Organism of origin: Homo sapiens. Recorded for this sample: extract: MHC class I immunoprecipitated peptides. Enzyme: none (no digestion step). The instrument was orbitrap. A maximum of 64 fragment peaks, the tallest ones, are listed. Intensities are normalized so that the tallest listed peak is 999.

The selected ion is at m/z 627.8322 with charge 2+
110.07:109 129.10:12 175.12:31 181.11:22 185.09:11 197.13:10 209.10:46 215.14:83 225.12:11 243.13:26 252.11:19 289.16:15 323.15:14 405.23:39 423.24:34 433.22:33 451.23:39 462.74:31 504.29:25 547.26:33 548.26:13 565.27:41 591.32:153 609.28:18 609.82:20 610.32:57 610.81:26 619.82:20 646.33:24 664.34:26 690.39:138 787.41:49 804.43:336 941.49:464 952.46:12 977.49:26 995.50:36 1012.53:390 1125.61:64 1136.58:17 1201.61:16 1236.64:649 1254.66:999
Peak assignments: [(175.12, "y1+ +R"), (289.16, "y2+ +N"), (504.29, "y4+ +SK"), (591.32, "y5+ +S"), (690.39, "y6+ +V"), (804.43, "y7+ +N"), (941.49, "y8+ +H"), (1012.53, "y9+ +A"), (1125.61, "y10+ +I"), (243.13, "b2+ +EI"), (451.23, "b4+ +AH"), (565.27, "b5+ +N"), (664.34, "b6+ +V"), (787.41, "y7-NH3+"), (462.74, "y8-NH3++"), (995.50, "y9-NH3+"), (225.12, "b2-H2O+"), (433.22, "b4-H2O+"), (547.26, "b5-H2O+"), (646.33, "b6-H2O+"), (215.14, "a2+"), (423.24, "a4+"), (1254.66, "prec+"), (181.11, "int. AH-CO"), (209.10, "int. AH"), (252.11, "int. HN"), (323.15, "int. AHN"), (110.07, "Imm-H")]
Peptide matches:
  EIAHNVSSKNR - almost certain
Modifications: none
Calculated monoisotopic mass: 1253.6476 Da
Precursor error: +1.8 ppm
Intensity explained: 78%
Source protein: Large ribosomal subunit protein eL32 (RPL32, P62910)
Species: Homo sapiens